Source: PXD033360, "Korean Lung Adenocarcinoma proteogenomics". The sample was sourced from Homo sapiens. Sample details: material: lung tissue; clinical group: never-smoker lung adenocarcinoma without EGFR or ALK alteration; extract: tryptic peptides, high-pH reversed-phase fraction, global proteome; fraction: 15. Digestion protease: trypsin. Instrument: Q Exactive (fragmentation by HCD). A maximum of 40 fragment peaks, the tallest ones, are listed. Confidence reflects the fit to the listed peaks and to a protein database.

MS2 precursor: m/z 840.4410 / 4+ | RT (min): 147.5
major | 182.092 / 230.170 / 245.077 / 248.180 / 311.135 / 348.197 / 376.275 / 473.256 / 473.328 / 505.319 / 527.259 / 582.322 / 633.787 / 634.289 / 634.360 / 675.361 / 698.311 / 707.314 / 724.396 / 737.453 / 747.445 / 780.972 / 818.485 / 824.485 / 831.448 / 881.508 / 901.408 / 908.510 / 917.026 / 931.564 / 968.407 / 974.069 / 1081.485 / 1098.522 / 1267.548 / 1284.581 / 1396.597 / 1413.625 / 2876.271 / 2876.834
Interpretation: QAQQERDELADEIANSSGK[TMT6plex]GALALEEK[TMT6plex]
Reliability: 99%
Theoretical neutral mass: 3357.7418 Da; Precursor mass error: -2.1 ppm; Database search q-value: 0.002; Protein match: Myosin-9 (MYH9, P35579); Order not fixed by the main ion series: Q1-L9, A10-D11, G18-A21
Marked peaks:
376.275 → y1
505.319 → y2
634.360 → y3
747.445 → y4
818.485 → y5
931.564 → y6
737.453 → y10^2+
780.972 → y11^2+
824.485 → y12^2+
881.508 → y13^2+
917.026 → y14^2+
1098.522 → b9
1284.581 → b11
1413.625 → b12
707.314 → b12^2+
908.510 → y14-NH3^2+
182.092 → b2-H2O
311.135 → b3-NH3
968.407 → b8-NH3
1081.485 → b9-NH3
1267.548 → b11-NH3
633.787 → b11-H2O^2+
1396.597 → b12-NH3
698.311 → b12-H2O^2+
245.077 → int(DE)
230.170 → cleaved tag
634.289 → b11-H2O^2+ 13C